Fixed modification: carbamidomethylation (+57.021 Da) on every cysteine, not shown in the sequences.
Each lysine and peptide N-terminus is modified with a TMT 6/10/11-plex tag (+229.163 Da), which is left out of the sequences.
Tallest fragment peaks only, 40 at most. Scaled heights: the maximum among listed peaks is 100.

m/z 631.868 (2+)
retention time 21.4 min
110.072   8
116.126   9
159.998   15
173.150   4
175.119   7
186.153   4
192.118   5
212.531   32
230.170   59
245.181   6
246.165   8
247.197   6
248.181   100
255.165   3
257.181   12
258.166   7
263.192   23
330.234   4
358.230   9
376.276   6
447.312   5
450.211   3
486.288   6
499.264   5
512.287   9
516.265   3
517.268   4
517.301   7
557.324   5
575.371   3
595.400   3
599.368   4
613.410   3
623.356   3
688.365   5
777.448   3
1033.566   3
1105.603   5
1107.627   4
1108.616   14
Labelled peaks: [(230.170, "cleaved tag"), (330.234, "a1"), (358.230, "b1"), (376.276, "y1"), (447.312, "y2"), (486.288, "b2"), (557.324, "b3"), (575.371, "y3"), (623.356, "p-NH3++"), (688.365, "b4"), (777.448, "y5")]
What it could be:
* QQAMQAK [90%]
PTMs: only the fixed ones | Molecular formula: C48[13C]8H97N13[15N]2O15S | Theoretical neutral mass: 1261.7218 Da | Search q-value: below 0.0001 | Measured neutral mass: 1261.721 Da | Stretches of unproven order: none

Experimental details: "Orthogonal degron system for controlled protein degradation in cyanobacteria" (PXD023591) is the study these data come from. The sample was obtained from Synechococcus elongatus PCC 7942 = FACHB-805. Acetone precipitation, TFE-assisted reduction/alkylation, trypsin/LysC digestion, C18 StageTip cleanup, TMT labelling and pooling; nanoLC C18 125-min gradient on Q Exactive HF-X, top-15 HCD DDA. Recorded for this sample: strain: PCC 7942; method: TMT labelling, nanoLC-MS/MS Q Exactive HF-X, HCD DDA; mixed conditions: uninduced, 2 h induced, 4 h induced degron system (3 replicates each). The protein sample was treated with trypsin for digestion.